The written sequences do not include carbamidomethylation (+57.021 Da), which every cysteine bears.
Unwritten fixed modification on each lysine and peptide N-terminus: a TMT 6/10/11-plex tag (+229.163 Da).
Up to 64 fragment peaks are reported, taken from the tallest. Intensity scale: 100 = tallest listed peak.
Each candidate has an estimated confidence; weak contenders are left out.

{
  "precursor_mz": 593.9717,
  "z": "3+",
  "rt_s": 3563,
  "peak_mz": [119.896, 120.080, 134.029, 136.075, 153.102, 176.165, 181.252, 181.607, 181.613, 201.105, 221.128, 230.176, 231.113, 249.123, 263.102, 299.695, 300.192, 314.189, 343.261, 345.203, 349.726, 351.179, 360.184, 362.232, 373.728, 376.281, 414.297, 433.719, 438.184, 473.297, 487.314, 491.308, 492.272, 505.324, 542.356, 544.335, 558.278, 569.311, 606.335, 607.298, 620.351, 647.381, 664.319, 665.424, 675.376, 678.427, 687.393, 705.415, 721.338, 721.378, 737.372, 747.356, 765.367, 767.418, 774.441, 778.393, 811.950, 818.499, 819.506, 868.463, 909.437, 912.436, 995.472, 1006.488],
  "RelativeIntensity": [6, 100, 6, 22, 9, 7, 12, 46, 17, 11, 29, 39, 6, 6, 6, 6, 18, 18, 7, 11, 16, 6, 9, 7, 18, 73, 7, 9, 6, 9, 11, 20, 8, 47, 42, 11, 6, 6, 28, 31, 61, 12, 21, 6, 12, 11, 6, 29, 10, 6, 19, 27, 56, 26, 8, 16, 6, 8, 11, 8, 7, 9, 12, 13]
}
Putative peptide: DFDGTFTFDEK
How sure: high
Lower-ranked matches: none
Formula: C76[13C]8H120N14[15N]2O26; Calculated monoisotopic mass: 1778.8769 Da; Error: +9.2 ppm; Intensity explained: 46%; Bond coverage: 10 of 10; Order not shown by the fragments: none
Labelled peaks: {"376.281": "y1", "505.324": "y2", "620.351": "y3", "767.418": "y4", "868.463": "y5", "345.203": "b1", "492.272": "b2", "607.298": "b3", "664.319": "b4", "765.367": "b5", "912.436": "b6", "487.314": "y2-H2O", "747.356": "b5-H2O", "995.472": "b7-H2O", "737.372": "a5", "263.102": "internal-FD", "120.080": "imm. F"}

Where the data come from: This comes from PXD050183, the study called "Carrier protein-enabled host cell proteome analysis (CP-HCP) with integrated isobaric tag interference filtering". Sampled organism(s): Escherichia coli. Experimental condition: strain: DH5-alpha; material: cell lysate digest; medium: LB broth. Proteolysis: trypsin. Spectra were acquired by HCD fragmentation; the instrument was Orbitrap Fusion.